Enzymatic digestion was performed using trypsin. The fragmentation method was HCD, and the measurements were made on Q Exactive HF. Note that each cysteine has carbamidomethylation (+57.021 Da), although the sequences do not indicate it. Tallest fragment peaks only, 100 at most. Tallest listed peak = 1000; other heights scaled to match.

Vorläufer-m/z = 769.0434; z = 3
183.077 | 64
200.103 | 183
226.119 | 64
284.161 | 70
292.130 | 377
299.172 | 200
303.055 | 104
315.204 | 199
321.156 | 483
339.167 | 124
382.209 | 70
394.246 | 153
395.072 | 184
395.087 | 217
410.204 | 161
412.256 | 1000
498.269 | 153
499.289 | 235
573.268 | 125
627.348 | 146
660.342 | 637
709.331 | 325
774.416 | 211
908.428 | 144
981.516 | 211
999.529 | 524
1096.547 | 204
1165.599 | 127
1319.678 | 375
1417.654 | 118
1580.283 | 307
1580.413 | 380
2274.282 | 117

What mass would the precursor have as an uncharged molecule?
By the relation M = (m/z − 1.00728) × 3, M is 2304.108 Da.

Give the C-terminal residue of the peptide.
Lysine, K.

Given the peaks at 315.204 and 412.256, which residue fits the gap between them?
With a residue mass of 97.053, proline (P) matches the gap of 97.052.

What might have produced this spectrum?
AQQGLYQVPGPS[Phospho]PQFQSPPAK (99%)

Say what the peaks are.
y(3) 315.204, y(4) 412.256, y(5) 499.289, y(6) 627.348, y(7) 774.416, y(9) 999.529, y(13) 1417.654, y(13)++ 709.331, b(2) 200.103, b(5) 498.269, y(4)-H2O 394.246, y(9)-H2O 981.516, y(11)-H3PO4 1165.599, y(13)-H3PO4 1319.678, y(13)-H3PO4++ 660.342, b(2)-NH3 183.077, internal-PQ 226.119, internal-YQ 292.130, internal-QGL 299.172, internal-QVPG 382.209, internal-QSPP 410.204

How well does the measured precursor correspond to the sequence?
Against the calculated m/z of 769.0386, the error is +6.2 ppm.

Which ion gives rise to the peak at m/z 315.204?
The peak at m/z 315.204 is y(3): the last 3 residues (PAK), charge 1+.